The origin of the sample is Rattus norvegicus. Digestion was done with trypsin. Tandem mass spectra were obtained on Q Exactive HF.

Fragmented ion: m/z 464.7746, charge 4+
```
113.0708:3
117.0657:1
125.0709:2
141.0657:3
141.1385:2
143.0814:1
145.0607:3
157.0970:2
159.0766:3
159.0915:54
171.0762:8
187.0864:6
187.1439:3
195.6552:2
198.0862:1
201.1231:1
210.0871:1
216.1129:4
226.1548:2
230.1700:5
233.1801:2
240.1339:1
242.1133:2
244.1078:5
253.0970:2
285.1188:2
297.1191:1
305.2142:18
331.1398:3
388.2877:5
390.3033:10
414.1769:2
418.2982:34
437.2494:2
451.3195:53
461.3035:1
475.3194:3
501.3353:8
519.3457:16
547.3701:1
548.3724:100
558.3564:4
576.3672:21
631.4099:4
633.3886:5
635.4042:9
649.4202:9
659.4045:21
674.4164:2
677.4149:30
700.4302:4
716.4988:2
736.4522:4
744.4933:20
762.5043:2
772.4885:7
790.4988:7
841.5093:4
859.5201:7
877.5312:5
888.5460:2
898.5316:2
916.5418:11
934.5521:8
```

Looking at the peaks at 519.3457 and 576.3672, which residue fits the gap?
The residue mass of glycine (G) is 57.0215, which matches the gap of 57.0215.

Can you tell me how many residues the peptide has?
The peptide is 12 residues long.

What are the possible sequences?
[TMTpro]-LTGTLSGWTSPK[TMTpro]
Probability correct: 0.99

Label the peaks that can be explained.
m/z 117.0657: SG-CO internal
m/z 141.0657: TG-H2O internal
m/z 145.0607: SG internal
m/z 159.0766: TG internal
m/z 159.0915: imm W
m/z 201.1231: LS internal
m/z 216.1129: GW-CO internal
m/z 244.1078: GW internal
m/z 305.2142: tag ion
m/z 331.1398: SGW internal
m/z 390.3033: a(1)
m/z 418.2982: b(1)
m/z 451.3195: y(1)
m/z 501.3353: b(2)-H2O
m/z 519.3457: b(2)
m/z 548.3724: y(2)
m/z 558.3564: b(3)-H2O
m/z 576.3672: b(3)
m/z 635.4042: y(3)
m/z 649.4202: a(4)
m/z 659.4045: b(4)-H2O
m/z 677.4149: b(4)
m/z 736.4522: y(4)
m/z 762.5043: a(5)
m/z 772.4885: b(5)-H2O
m/z 790.4988: b(5)
m/z 859.5201: b(6)-H2O
m/z 877.5312: b(6)
m/z 916.5418: b(7)-H2O
m/z 934.5521: b(7)